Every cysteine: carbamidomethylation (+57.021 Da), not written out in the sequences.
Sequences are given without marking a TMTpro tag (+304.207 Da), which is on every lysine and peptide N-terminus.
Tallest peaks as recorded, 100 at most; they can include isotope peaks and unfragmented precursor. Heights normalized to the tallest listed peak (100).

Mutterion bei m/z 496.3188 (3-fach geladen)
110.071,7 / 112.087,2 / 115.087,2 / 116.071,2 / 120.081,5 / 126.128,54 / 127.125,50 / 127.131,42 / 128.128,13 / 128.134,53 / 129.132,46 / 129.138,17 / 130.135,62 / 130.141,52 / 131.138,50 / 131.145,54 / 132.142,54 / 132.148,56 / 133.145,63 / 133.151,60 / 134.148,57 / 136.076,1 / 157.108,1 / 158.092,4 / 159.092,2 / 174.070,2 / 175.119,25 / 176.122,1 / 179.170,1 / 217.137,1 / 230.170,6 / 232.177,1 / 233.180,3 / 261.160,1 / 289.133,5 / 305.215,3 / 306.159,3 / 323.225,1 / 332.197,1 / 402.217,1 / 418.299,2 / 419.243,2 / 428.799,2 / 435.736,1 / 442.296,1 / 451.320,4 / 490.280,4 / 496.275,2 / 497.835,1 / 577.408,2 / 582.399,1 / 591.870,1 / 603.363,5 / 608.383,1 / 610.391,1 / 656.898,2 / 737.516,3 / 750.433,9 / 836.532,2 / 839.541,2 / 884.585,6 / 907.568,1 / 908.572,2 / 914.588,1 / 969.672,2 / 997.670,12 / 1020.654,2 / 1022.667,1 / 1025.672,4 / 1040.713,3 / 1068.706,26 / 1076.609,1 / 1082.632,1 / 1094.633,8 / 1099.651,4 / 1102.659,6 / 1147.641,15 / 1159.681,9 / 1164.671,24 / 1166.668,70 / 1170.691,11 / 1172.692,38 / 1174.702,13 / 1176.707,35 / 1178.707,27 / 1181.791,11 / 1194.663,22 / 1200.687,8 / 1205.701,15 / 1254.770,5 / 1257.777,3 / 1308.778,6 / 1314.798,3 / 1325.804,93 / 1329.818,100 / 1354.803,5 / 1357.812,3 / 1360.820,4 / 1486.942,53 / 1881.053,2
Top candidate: KFLALMR [secure, 99%]
Modifications: only the fixed ones | Chemical formula: C57[13C]14H121N13[15N]4O14S | Monoisotopic mass: 1485.9351 Da | Matched intensity: 62% | Protein's organism: Rattus norvegicus | Measured neutral mass: 1485.935 Da | Order taken from the database: none
Interpreted peaks:
175.12 y1
306.16 y2
419.24 y3
490.28 y4
603.36 y5
750.43 y6
737.52 b1
884.59 b2
997.67 b3
1068.71 b4
1181.79 b5
157.11 y1-H2O
158.09 y1-NH3
289.13 y2-NH3
402.22 y3-NH3
582.40 b5-H2O++
969.67 a3
1040.71 a4
1486.94 parent
112.09 immonium R-NH3
120.08 immonium F
305.22 cleaved tag
126.13 reporter ion
127.13 reporter ion
127.13 reporter ion
128.13 reporter ion
128.13 reporter ion
129.13 reporter ion
129.14 reporter ion
130.14 reporter ion
130.14 reporter ion
131.14 reporter ion
131.15 reporter ion
132.14 reporter ion
132.15 reporter ion
133.15 reporter ion
133.15 reporter ion
134.15 reporter ion
176.12 y1 iso1

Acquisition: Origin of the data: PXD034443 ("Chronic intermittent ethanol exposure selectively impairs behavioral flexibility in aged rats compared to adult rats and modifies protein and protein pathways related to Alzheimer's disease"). Biological source: Rattus norvegicus. The sample: material: hippocampus; time: young adult (8 weeks old at start); tmt mix: ethanol gavage and water gavage rats; fraction: 10. Protein digestion was performed with trypsin. The instrument was Q Exactive HF.